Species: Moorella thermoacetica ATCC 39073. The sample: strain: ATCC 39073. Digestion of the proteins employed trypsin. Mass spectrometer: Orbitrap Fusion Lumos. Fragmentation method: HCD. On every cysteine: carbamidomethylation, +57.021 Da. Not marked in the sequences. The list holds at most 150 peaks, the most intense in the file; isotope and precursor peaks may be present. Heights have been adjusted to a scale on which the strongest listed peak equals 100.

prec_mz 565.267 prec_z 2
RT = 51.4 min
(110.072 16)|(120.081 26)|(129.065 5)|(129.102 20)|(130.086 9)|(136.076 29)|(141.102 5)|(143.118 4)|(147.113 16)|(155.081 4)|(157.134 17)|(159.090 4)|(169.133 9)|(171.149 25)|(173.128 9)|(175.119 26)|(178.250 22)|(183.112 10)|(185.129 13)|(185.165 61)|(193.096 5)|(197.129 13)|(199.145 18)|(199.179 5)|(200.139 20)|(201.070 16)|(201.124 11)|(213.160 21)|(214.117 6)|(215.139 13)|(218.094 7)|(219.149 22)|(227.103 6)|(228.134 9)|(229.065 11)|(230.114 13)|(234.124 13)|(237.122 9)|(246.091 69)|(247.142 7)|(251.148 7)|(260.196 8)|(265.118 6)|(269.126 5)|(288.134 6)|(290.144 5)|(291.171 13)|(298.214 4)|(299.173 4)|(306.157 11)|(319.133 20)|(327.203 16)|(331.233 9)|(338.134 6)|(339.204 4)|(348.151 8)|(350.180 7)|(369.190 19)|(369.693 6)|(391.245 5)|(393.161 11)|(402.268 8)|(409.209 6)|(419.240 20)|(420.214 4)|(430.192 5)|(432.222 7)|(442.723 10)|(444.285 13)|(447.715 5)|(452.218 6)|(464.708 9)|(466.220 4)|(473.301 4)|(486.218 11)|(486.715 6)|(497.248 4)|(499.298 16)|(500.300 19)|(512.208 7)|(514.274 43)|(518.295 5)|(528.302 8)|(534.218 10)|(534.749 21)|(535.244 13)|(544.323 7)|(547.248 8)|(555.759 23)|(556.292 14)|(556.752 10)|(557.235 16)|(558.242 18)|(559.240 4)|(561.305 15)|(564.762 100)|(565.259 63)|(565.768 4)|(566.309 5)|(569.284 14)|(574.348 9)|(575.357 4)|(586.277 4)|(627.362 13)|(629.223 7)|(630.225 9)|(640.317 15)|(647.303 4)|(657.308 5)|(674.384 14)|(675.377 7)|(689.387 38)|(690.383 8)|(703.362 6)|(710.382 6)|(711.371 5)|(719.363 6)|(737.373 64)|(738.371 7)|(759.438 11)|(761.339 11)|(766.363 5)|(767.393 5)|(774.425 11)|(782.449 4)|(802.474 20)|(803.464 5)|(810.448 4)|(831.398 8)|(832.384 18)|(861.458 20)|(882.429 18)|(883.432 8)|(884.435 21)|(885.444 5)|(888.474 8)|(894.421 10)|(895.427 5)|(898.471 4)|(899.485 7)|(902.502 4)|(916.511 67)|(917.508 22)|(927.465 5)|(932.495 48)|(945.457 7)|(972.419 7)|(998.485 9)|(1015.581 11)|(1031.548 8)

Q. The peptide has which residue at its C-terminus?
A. Tyrosine, i.e. Y.

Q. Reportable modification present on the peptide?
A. Negative.

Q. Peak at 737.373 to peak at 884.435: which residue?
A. The gap amounts to 147.062; the matching residue is phenylalanine (F) at residue mass 147.068.

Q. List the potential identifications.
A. MNFPAHLHY
How sure: 0.99

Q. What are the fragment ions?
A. 246.091: b2, 737.373: y6, 136.076: Y immonium, 120.081: F immonium, 884.435: y7, 419.240: internal PAHL, 369.190: y6^2, 110.072: H immonium, 640.317: y5, 569.284: y4, 393.161: b3, 229.065: b2-17, 306.157: internal PAH, 442.723: y7^2, 556.752: precursor-17^2, 998.485: y8, 738.371: y6+i, 432.222: y3, 218.094: a2, 369.693: y6^2+i, 885.444: y7+i, 466.220: b8-17^2